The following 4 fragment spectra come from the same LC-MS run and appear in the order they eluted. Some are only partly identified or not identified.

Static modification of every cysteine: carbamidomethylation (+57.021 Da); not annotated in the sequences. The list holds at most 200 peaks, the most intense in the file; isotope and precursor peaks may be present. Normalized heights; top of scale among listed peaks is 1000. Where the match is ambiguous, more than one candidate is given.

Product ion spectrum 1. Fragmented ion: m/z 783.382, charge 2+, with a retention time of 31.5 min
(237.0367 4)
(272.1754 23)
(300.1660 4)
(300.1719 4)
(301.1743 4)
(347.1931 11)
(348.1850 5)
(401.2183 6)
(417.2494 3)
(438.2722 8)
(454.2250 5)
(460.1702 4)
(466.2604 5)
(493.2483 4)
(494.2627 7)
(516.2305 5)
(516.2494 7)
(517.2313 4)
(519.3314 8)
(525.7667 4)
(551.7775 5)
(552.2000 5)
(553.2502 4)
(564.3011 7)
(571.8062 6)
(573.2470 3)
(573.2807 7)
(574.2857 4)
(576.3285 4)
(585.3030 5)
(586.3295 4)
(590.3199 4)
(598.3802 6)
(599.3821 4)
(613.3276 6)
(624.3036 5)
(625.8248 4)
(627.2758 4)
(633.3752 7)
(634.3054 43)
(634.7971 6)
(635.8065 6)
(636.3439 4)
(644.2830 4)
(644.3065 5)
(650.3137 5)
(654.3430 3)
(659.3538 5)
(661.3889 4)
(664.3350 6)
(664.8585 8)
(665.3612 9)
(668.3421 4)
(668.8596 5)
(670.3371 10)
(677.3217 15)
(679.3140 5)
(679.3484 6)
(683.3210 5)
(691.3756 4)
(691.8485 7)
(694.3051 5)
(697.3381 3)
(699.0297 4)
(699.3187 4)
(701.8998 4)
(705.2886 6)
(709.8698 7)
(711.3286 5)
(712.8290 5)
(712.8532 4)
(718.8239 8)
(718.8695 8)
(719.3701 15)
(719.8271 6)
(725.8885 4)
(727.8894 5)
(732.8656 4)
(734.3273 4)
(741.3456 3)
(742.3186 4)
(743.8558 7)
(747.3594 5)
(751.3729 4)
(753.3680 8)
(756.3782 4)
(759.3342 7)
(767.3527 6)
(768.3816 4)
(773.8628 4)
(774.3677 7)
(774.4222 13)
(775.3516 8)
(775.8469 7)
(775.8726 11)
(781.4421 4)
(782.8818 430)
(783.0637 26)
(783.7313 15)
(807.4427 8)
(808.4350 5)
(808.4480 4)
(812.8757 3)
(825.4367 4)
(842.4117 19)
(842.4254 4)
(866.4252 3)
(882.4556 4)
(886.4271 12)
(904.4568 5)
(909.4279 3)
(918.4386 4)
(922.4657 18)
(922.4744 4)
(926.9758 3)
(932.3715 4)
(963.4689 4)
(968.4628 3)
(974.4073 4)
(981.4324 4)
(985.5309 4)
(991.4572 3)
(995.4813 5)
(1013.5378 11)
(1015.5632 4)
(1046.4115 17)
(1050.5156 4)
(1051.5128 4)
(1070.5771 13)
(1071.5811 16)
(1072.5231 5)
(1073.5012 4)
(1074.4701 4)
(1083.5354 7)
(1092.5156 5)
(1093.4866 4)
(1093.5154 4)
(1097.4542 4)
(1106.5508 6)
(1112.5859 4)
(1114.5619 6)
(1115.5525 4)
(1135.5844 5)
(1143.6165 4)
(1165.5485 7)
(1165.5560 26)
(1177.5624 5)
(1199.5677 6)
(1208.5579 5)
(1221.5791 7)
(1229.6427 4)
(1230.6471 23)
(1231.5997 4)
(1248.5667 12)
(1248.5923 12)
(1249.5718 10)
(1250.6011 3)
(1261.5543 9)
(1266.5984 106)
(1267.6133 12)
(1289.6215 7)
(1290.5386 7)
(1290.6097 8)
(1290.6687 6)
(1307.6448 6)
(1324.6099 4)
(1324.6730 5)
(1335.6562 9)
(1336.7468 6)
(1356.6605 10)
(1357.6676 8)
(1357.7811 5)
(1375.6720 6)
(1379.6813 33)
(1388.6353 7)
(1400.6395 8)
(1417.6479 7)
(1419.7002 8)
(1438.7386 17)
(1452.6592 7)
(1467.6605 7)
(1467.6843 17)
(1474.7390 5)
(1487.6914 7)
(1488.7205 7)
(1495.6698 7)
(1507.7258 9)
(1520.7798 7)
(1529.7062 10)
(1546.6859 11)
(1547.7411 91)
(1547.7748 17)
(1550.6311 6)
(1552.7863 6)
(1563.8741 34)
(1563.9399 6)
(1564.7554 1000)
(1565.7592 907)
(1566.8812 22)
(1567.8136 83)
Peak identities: {"347.1931": "y3", "494.2627": "y4", "679.3484": "y6", "807.4427": "y7", "922.4657": "y8", "1050.5156": "y9", "525.7667": "y9++", "1165.5560": "y10", "1266.5984": "y11", "1379.6813": "y12", "300.1719": "b2", "401.2183": "b3", "516.2494": "b4", "644.3065": "b5", "759.3342": "b6", "1290.6097": "b11", "904.4568": "y8-H2O", "1248.5923": "y11-H2O", "627.2758": "b5-NH3", "272.1754": "a2", "1565.7592": "p", "808.4480": "y7 M+1", "1051.5128": "y9 M+1"}
First choice: WITDQDKNAFAEK
ID confidence: 0.90
Formula: C70H104N18O23; Explained intensity: 30%; Bonds covered: 10 of 12; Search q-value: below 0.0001; Source protein: DNA topoisomerase 1 (topA, A0A3M7TDF8); Residues: 816-828; Organism: Chryseobacterium nematophagum

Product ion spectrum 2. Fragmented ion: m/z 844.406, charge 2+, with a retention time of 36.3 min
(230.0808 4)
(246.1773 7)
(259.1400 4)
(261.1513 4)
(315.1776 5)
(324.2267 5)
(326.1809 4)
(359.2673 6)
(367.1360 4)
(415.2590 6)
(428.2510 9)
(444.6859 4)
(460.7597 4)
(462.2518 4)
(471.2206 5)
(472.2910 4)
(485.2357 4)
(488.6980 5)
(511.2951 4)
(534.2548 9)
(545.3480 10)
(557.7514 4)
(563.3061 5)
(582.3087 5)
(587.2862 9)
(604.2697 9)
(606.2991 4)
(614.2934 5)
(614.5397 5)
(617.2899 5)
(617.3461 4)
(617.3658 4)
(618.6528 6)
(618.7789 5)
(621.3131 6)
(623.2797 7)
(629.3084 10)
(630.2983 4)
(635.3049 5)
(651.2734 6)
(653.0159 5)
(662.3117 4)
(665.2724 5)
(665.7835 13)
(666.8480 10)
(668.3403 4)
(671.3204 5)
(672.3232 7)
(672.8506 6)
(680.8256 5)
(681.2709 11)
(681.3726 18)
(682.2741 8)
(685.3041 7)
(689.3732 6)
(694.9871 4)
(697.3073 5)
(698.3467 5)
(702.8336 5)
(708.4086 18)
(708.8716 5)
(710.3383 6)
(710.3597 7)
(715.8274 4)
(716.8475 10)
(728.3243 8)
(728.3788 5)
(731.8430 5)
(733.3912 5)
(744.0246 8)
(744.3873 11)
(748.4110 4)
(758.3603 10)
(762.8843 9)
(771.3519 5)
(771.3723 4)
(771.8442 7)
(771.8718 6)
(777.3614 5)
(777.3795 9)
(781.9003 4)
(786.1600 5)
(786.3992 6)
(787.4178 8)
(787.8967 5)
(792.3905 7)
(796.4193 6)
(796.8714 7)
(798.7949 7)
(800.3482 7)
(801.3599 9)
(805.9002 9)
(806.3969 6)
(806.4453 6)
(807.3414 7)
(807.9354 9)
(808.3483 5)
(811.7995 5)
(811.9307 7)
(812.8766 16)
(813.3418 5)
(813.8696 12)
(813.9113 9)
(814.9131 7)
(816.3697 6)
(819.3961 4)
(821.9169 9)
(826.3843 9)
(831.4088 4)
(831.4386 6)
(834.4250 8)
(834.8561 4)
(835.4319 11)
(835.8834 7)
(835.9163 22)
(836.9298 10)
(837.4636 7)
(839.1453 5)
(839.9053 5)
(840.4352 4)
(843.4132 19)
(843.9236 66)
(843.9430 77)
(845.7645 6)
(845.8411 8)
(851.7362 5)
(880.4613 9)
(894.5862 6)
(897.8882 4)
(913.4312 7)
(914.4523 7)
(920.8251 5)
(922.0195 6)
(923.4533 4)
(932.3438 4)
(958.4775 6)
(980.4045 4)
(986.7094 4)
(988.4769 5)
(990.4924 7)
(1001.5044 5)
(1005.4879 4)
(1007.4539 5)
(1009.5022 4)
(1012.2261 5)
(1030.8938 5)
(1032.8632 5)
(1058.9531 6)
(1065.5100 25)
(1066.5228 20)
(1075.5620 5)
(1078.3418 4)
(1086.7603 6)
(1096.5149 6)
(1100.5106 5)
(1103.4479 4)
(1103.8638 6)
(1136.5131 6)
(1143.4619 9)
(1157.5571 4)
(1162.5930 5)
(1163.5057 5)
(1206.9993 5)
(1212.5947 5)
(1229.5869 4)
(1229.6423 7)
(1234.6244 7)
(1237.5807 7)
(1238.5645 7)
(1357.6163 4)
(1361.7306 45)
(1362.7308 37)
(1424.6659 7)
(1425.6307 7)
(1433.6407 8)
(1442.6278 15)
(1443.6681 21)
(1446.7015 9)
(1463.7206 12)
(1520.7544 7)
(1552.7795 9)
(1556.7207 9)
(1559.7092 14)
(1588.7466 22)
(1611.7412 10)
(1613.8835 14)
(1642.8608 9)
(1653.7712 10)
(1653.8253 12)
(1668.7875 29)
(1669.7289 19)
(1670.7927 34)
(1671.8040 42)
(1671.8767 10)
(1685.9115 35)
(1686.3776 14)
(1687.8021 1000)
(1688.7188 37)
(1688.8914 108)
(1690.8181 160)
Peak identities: {"246.1773": "y2", "359.2673": "y3", "545.3480": "y4", "708.4086": "y5", "880.4613": "y7", "1009.5022": "y8", "1229.5869": "y10", "672.3232": "y11++", "1559.7092": "y13", "980.4045": "b9", "1143.4619": "b10", "665.2724": "b11++", "1442.6278": "b12", "771.3519": "b13++", "606.2991": "y10-H2O++", "771.8442": "y13-NH3++", "604.2697": "b5-H2O", "835.8834": "p-NH3++", "1687.8021": "p"}
First choice: KTDNYGEGDYWIVK
ID confidence: 0.60

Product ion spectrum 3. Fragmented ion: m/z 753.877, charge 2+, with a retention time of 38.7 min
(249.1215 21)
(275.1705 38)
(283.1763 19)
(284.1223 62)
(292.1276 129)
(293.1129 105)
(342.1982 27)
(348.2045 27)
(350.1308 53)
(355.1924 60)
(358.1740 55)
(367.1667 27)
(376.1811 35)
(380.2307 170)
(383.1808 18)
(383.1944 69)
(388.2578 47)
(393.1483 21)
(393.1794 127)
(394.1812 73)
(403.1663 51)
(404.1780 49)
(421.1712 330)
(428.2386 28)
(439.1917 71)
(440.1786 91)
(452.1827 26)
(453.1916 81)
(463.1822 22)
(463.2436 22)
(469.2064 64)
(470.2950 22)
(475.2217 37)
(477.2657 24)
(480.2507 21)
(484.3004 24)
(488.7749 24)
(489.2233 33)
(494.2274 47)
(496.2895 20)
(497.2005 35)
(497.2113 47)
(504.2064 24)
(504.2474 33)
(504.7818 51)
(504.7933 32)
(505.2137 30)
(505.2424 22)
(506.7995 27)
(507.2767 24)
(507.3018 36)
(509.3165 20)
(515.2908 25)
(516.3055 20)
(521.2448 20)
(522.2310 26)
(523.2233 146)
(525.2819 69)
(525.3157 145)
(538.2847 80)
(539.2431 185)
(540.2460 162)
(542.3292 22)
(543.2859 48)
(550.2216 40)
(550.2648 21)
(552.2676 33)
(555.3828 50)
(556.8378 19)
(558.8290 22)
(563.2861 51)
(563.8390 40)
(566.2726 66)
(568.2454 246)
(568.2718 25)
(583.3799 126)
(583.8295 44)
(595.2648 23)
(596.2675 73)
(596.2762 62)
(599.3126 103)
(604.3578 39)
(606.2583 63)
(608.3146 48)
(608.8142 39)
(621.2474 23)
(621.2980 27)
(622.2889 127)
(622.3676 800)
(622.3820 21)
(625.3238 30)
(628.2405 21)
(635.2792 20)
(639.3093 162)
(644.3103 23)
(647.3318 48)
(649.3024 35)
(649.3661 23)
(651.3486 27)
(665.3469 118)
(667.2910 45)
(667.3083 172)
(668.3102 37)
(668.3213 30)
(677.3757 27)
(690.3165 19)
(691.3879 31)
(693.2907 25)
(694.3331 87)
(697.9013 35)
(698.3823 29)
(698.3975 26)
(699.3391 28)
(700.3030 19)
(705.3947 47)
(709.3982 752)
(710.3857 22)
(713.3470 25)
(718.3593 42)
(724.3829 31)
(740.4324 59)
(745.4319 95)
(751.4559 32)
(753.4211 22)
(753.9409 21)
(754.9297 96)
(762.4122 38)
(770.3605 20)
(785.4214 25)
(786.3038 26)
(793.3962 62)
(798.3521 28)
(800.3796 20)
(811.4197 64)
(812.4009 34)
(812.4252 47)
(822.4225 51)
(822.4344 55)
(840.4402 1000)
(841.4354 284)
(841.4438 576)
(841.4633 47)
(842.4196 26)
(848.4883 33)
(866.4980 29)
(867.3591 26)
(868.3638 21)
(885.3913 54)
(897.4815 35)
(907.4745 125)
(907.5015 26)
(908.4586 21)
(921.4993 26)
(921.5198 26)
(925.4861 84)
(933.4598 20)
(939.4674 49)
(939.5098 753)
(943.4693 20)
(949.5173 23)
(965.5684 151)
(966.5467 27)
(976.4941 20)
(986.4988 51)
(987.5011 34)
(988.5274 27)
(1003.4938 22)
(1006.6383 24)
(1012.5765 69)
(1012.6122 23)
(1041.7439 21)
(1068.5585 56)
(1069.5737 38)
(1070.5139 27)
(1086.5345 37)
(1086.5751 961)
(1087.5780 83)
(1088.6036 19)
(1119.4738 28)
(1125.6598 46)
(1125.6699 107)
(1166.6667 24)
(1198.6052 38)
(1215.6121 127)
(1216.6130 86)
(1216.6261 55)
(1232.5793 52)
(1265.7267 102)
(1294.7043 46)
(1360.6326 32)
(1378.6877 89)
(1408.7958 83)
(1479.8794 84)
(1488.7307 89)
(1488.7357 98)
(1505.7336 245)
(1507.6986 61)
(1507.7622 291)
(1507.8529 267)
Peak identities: {"275.1705": "y3", "388.2578": "y4", "525.3157": "y5", "622.3676": "y6", "709.3982": "y7", "840.4402": "y8", "939.5098": "y9", "1086.5751": "y10", "1215.6121": "y11", "608.3146": "y11++", "1378.6877": "y12", "718.3593": "y13++", "292.1276": "b3", "421.1712": "b4", "568.2454": "b5", "667.3083": "b6", "798.3521": "b7", "885.3913": "b8", "1232.5793": "b11", "1360.6326": "b13", "691.3879": "y7-H2O", "822.4344": "y8-H2O", "921.4993": "y9-H2O", "1068.5585": "y10-H2O", "1198.6052": "y11-NH3", "599.3126": "y11-H2O++", "403.1663": "b4-H2O", "550.2216": "b5-H2O", "649.3024": "b6-H2O", "867.3591": "b8-H2O", "393.1794": "a4", "540.2460": "a5", "770.3605": "a7", "293.1129": "internal YE", "348.2045": "internal PHI", "440.1786": "internal YEF", "453.1916": "internal MSPH", "497.2005": "internal GYEF", "394.1812": "a4 M+1", "608.8142": "y11++ M+1", "668.3102": "b6 M+1", "841.4438": "y8 M+1", "868.3638": "b8-H2O M+1", "1087.5780": "y10 M+1", "1216.6130": "y11 M+1", "1216.6261": "y11 M+1"}
First choice: AGYEFVMSPHIGAK
ID confidence: 0.99
Formula: C69H103N17O19S; Explained intensity: 50%; Bonds covered: 12 of 13; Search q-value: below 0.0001; Source protein: Threonine--tRNA ligase (thrS, A0A3M7LC46); Residues: 286-299; Organism: Chryseobacterium nematophagum

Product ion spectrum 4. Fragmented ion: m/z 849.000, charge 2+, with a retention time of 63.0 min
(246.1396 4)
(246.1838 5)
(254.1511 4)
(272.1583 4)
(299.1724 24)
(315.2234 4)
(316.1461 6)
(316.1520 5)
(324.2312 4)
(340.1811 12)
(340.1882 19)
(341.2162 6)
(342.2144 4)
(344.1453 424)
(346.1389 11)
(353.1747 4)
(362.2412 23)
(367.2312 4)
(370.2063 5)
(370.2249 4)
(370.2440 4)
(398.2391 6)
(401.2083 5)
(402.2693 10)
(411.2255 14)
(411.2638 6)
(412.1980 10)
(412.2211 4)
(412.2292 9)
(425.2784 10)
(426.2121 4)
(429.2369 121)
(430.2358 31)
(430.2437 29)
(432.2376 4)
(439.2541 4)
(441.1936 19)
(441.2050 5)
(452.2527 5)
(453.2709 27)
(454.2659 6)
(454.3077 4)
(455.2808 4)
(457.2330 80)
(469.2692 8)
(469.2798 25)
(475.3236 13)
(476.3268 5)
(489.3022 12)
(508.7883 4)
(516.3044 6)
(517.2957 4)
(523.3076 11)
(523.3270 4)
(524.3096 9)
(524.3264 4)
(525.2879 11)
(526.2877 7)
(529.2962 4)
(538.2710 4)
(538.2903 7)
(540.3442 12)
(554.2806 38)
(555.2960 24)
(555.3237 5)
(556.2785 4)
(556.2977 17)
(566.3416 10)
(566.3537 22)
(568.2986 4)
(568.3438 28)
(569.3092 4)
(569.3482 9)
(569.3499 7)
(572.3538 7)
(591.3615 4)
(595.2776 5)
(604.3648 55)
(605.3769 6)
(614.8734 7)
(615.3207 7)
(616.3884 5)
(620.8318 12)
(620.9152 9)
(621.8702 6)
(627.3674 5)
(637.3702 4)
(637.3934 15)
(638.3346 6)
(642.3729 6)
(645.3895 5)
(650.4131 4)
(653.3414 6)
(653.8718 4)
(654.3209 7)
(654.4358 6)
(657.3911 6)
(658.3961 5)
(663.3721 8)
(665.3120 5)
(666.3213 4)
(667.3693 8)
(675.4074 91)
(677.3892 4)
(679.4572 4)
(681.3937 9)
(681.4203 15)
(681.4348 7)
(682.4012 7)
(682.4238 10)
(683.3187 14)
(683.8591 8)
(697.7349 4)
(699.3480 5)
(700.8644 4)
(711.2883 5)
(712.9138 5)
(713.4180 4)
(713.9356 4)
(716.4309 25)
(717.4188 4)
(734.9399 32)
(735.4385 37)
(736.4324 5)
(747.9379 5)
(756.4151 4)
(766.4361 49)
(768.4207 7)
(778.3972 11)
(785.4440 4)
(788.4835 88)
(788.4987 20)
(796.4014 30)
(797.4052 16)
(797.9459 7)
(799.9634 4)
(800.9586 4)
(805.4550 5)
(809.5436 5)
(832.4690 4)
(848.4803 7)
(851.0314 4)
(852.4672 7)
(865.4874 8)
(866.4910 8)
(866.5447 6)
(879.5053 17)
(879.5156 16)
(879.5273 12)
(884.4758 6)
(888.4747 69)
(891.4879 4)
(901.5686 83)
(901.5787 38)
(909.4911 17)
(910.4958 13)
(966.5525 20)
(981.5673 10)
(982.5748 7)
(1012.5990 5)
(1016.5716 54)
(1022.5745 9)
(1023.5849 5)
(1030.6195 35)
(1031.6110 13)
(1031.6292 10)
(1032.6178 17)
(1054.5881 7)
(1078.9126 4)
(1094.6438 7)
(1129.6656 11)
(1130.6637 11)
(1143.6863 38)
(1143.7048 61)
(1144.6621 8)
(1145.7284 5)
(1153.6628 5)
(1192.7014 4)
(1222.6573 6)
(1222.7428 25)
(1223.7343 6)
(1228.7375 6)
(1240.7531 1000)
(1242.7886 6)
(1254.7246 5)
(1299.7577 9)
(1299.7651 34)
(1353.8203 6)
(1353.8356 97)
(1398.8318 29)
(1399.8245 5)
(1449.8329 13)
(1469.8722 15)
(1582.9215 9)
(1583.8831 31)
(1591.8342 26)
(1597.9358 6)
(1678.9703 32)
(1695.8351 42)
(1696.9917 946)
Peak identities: {"362.2412": "y3", "475.3236": "y4", "604.3648": "y5", "675.4074": "y6", "788.4835": "y7", "901.5686": "y8", "1030.6195": "y9", "1143.7048": "y10", "572.3538": "y10++", "1240.7531": "y11", "1353.8356": "y12", "734.9399": "y13++", "1583.8831": "y14", "344.1453": "b3", "457.2330": "b4", "554.2806": "b5", "667.3693": "b6", "796.4014": "b7", "909.4911": "b8", "1022.5745": "b9", "1222.6573": "b11", "657.3911": "y6-H2O", "1012.5990": "y9-H2O", "1222.7428": "y11-H2O", "778.3972": "b7-H2O", "891.4879": "b8-H2O", "316.1520": "a3", "429.2369": "a4", "526.2877": "a5", "340.1882": "internal PLE", "439.2541": "internal DIPL", "453.2709": "internal IPLE", "566.3537": "internal PLELI", "637.3934": "internal PLELIA", "430.2437": "a4 M+1", "476.3268": "y4 M+1", "658.3961": "y6-H2O M+1", "735.4385": "y13++ M+1", "797.4052": "b7 M+1", "910.4958": "b8 M+1", "1023.5849": "b9 M+1", "1031.6292": "y9 M+1"}
First choice: IDDIPLELIAEISKK
ID confidence: 0.99
Formula: C77H133N17O25; Explained intensity: 51%; Bonds covered: 12 of 14; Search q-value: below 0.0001; Source protein: DUF1801 domain-containing protein (D1632_00045, A0A3M7LF43); Residues: 121-135; Organism: Chryseobacterium nematophagum

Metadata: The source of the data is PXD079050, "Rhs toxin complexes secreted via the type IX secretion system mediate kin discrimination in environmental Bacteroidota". This sample is of Chryseobacterium nematophagum origin. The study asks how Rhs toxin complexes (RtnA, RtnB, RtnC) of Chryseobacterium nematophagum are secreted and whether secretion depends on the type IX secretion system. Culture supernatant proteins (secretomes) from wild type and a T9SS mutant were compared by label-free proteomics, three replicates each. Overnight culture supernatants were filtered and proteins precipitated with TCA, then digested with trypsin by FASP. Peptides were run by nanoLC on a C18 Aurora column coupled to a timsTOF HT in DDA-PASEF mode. Conditions of this sample: material: culture supernatant (secreted proteins); time: overnight culture; extract: TCA precipitation. The enzyme used for digestion was trypsin. Note that the instrument was timsTOF HT.